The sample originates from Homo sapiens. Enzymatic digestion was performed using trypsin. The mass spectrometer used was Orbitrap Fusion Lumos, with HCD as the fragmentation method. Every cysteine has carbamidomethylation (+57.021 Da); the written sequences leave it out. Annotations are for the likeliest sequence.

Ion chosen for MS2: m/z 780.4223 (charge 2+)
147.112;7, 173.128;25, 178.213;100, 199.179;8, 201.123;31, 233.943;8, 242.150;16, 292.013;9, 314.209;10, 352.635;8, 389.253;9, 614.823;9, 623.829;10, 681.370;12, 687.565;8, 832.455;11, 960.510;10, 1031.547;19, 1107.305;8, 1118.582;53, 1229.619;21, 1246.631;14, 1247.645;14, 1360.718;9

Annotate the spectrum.
147.112: y1 +K
389.253: y2 +K[+114.0429]
832.455: y6
960.510: y7 +Q
1031.547: y8 +A
1118.582: y9 +S
1246.631: y10 +Q
623.829: y10^2+
201.123: b2 +SI
314.209: b3 +I
1229.619: y10-NH3
614.823: y10-H2O^2+
173.128: a2
242.150: internal-IQ
1247.645: y10 isotope

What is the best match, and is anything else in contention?
SIIQSAQQDSIK[+114.0429]K (confidence 98%)

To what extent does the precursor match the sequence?
-0.9 ppm, based on a calculated m/z of 780.4230.

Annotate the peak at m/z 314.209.
The signal at m/z 314.209 corresponds to b3, namely the first 3 residues (SII), charge 1+.

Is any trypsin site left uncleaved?
It has none.

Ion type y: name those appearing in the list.
y1, y2, y6, y7, y8, y9 and y10.